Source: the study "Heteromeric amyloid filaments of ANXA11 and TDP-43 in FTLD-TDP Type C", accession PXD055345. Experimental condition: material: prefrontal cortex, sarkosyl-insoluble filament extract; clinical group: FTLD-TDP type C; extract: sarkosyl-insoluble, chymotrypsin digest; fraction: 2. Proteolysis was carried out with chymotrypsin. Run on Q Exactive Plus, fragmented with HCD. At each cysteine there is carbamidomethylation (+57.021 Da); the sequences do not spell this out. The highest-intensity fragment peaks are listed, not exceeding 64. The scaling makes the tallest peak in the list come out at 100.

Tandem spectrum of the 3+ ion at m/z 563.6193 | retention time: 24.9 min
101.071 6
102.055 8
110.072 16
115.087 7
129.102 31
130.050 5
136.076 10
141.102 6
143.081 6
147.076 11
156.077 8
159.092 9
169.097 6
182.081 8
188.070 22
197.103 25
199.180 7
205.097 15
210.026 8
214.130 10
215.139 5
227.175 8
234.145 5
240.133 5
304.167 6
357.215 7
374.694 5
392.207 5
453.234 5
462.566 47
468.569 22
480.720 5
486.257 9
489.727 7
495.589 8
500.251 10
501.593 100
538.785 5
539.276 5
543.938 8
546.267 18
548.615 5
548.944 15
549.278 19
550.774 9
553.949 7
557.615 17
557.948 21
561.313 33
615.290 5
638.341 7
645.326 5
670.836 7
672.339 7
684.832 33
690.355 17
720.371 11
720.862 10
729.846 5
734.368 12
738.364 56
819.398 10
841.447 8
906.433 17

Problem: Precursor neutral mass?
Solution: It is 1687.836 Da, since (m/z − 1.00728) × 3 gives that value.

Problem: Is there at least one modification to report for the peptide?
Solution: No modification to report.

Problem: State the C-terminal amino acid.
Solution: Residue: tryptophan (W).

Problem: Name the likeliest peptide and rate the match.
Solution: GRPRTSQSEETRVW (prob. 99%)

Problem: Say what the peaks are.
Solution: 101.071 (imm. Q), 102.055 (imm. E), 159.092 (imm. W), 197.103 (b2-NH3), 205.097 (y1), 214.130 (b2), 234.145 (b4 2+), 304.167 (y2), 500.251 (b9 2+), 557.615 (parent-H2O 3+), 557.948 (parent-NH3 3+), 561.313 (y4), 615.290 (b11 2+), 638.341 (b6-NH3), 672.339 (y5-H2O), 684.832 (b12-NH3 2+), 690.355 (y5), 729.846 (y12-NH3 2+), 734.368 (b13-NH3 2+), 738.364 (y12 2+), 819.398 (y6), 906.433 (y7)

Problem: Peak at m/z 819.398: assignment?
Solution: m/z 819.398 is labelled y6, which refers to the last 6 residues (EETRVW), charge 1+.

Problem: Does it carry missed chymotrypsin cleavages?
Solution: Count: 0.

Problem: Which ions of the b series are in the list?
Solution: b2, b4, b9 and b11.

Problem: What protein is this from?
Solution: Calcium/calmodulin-dependent protein kinase type II subunit beta (CAMK2B, Q13554), residues 630 to 643 (not unique: other genes encoding it, 1).